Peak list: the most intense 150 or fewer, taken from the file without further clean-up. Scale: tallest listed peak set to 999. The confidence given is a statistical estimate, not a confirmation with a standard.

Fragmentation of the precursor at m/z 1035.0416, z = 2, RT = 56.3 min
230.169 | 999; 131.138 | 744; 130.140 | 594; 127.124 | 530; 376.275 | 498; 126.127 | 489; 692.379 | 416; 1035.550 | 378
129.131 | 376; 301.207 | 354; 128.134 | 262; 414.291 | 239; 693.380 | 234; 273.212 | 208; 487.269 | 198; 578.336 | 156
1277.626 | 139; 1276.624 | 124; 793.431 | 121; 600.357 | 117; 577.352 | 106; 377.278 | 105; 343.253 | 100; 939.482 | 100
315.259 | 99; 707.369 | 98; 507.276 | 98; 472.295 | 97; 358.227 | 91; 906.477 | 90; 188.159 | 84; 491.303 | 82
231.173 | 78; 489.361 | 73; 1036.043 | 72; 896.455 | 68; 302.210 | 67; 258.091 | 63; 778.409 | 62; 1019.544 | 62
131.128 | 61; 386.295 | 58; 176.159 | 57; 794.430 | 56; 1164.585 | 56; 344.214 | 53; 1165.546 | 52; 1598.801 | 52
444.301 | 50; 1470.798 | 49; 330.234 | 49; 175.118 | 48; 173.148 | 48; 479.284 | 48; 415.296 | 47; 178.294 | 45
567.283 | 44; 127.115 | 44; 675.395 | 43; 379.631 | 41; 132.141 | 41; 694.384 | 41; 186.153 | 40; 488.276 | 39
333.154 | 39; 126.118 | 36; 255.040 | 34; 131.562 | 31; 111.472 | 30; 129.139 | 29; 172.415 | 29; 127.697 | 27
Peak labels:
mz,ion
126.118,tag reporter
126.127,tag reporter
127.124,tag reporter
128.134,tag reporter
129.131,tag reporter
129.139,tag reporter
130.140,tag reporter
131.138,tag reporter
132.141,tag reporter isotope
230.169,cleaved tag
231.173,cleaved tag isotope
258.091,internal-PC[Carbamidomethyl]
273.212,a1+
301.207,b1+
302.210,b1+ isotope
376.275,y1+
377.278,y1+ isotope
386.295,a2+
414.291,b2+
415.296,b2+ isotope
491.303,y2+
577.352,b3+
578.336,y3+
692.379,b4+
693.380,b4+ isotope
694.384,b4+ 2nd isotope
707.369,y4+
778.409,y5+
793.431,b5+
794.430,b5+ isotope
906.477,y6+
1019.544,y7+
1276.624,y9+
1277.626,y9+ isotope
Best hit: [TMT6plex]-AIYDTPC[Carbamidomethyl]IQAESDK[TMT6plex], probability 90%
Mods: a TMT 6/10/11-plex tag on the N-terminus, carbamidomethylation on C7 and a TMT 6/10/11-plex tag on K14
Elemental formula: C84[13C]8H147N19[15N]2O30S
Monoisotopic mass: 2068.0553 Da
Precursor error: +6.5 ppm
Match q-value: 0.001
Source protein: 26S proteasome non-ATPase regulatory subunit 12 (Psmd12, Q9D8W5)
Protein positions: 249-262

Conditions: Organisms in this study: Homo sapiens and Mus musculus. Sample details: method: TMT isobaric labelling, high pH reversed-phase fractionation, nanoLC-MS/MS DDA; fraction: fraction 11. Protein digestion was performed with trypsin. The data were collected using HCD fragmentation.